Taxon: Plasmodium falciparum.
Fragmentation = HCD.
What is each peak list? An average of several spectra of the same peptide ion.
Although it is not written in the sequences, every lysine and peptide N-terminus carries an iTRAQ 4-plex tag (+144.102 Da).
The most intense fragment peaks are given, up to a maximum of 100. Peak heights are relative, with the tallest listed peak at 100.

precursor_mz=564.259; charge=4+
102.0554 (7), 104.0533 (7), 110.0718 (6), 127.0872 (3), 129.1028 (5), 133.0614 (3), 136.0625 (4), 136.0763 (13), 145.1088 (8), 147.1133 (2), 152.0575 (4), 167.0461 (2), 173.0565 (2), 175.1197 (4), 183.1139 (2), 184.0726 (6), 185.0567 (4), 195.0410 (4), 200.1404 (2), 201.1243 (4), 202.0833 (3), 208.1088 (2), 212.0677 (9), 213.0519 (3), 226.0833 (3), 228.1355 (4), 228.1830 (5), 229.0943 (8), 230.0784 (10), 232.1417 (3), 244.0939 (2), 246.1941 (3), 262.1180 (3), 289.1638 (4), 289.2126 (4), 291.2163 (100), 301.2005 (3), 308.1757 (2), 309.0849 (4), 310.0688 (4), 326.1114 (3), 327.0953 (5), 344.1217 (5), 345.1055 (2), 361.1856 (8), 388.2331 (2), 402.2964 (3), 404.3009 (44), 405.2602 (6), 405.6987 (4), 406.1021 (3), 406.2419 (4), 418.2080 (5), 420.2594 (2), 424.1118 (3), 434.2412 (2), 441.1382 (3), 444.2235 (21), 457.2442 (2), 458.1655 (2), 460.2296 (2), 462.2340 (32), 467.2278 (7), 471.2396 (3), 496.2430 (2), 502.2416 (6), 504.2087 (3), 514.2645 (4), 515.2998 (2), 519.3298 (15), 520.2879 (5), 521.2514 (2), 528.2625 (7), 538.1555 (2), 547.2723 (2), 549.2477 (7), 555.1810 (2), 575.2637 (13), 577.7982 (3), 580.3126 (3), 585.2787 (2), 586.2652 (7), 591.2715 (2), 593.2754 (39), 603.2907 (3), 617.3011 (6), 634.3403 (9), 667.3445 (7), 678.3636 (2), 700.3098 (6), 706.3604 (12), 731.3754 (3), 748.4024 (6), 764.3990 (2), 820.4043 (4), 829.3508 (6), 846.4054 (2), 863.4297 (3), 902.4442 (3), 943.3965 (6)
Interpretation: SETMINNDNNNDNDDIK (confidence 0.99)
Calculated monoisotopic mass: 2253.0059 Da | Explained intensity: 56% | Bond coverage: 11 of 16
Peak identities: 102.0554 (imm(E)), 104.0533 (imm(M)), 145.1088 (whole tag), 200.1404 (internal IN-CO), 202.0833 (internal ND-CO), 228.1355 (internal IN), 229.0943 (internal NN), 230.0784 (internal ND), 232.1417 (b1), 291.2163 (y1), 344.1217 (internal NND), 345.1055 (internal DND), 361.1856 (b2), 404.3009 (y2), 434.2412 (a3), 444.2235 (b3-H2O), 458.1655 (internal NNDN), 460.2296 (internal TMIN), 462.2340 (b3), 519.3298 (y3), 575.2637 (b4-H2O), 593.2754 (b4), 678.3636 (a5), 706.3604 (b5), 731.3754 (y5-NH3), 748.4024 (y5), 820.4043 (b6), 846.4054 (y6-NH3), 863.4297 (y6)